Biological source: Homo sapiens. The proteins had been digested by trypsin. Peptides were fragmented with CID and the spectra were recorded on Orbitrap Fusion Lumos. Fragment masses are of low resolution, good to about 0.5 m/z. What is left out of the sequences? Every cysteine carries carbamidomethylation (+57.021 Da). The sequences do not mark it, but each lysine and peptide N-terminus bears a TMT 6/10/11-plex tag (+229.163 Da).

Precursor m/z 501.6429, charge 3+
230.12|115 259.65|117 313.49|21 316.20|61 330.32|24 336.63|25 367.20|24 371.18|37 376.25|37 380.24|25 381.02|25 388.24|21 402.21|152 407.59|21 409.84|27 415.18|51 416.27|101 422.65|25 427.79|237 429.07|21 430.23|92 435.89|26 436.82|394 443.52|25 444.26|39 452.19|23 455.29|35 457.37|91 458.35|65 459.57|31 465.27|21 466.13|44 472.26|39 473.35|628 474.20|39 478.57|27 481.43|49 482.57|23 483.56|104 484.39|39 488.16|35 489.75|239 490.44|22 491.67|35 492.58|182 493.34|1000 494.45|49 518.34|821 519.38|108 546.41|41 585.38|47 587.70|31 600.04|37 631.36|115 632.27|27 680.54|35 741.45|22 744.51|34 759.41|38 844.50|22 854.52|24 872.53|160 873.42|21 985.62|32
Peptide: EILSSLLPFVR
P(correct): 99%
Mods: only the fixed ones | Chemical formula: C68[13C]4H120N15[15N]O18 | Error: -0.2 ppm | Protein match: BTB/POZ domain-containing protein 7 (BTBD7, Q9P203) | Residues: 511-521 | Observed mass: 1501.907 Da | Stretches of unproven order: E1-I2, P8-R11
Interpreted peaks: b_7^2+ (493.34), y_4 (518.34), b_6^2+ (436.82), b_6-H2O^2+ (427.79), b_6 (872.53), y_4^2+ (259.65), y_5 (631.36), y_4 M+1 (519.38), y_7^2+ (416.27), y_5^2+ (316.20), b_3 (585.38), a_2 (444.26), b_2 (472.26), b_5 (759.41), y_6 (744.51), b_7 (985.62), y_5 M+1 (632.27), b_6 M+1 (873.42)